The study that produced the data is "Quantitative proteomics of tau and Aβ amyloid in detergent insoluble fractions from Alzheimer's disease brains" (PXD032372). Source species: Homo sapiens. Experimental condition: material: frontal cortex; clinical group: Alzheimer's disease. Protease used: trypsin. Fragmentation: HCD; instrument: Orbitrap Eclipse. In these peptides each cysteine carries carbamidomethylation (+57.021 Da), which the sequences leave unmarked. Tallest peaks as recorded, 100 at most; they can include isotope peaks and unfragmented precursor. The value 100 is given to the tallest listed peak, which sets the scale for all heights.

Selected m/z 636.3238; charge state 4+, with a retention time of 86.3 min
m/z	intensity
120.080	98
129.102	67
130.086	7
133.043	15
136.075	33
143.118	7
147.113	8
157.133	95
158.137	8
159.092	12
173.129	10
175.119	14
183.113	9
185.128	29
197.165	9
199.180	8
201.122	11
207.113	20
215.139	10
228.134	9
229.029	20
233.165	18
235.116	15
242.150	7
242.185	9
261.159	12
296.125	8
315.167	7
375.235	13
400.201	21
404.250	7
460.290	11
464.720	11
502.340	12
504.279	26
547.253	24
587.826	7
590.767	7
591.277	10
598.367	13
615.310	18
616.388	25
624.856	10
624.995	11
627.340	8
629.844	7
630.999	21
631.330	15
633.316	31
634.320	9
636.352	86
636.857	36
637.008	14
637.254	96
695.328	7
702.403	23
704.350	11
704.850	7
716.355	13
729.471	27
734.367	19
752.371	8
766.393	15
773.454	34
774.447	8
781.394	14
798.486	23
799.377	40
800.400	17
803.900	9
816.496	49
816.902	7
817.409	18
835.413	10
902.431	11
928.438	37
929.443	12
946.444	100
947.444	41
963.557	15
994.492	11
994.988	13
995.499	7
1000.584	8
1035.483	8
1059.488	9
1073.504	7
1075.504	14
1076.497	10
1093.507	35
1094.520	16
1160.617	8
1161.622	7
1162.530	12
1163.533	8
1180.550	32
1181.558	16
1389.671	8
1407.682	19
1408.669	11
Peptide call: AIELQPHFPDAYCNLANALKEK
ID confidence: confident, 99%
Modified residues: only the fixed ones | Calculated monoisotopic mass: 2541.2686 Da | Precursor error: -1.0 ppm | Bond coverage: 9 of 21 | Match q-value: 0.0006 | Source protein: UDP-N-acetylglucosamine--peptide N-acetylglucosaminyltransferase 110 kDa subunit (OGT, O15294) | Position in protein: 285-306 | Neutral mass: 2541.266 Da | Residues the ladder does not order: A1-I2, E3-Q5, P6-F8, P9-Y12, N14-L15, N17-L19, K20-E21
Peak assignments:
ion	m/z
immonium F	120.080
a2+	157.133
y1-H2O+	129.102
y7+	773.454
immonium Y	136.075
b2+	185.128
y6+	702.403
immonium C(cam)	133.043
y17++ isotope	994.988
y17++	994.492
y14++	803.900
a2+ isotope	158.137
y10+	1160.617
y1+	147.113
y9+	1000.584
y3+	404.250
y1-NH3+	130.086
y10+ isotope	1161.622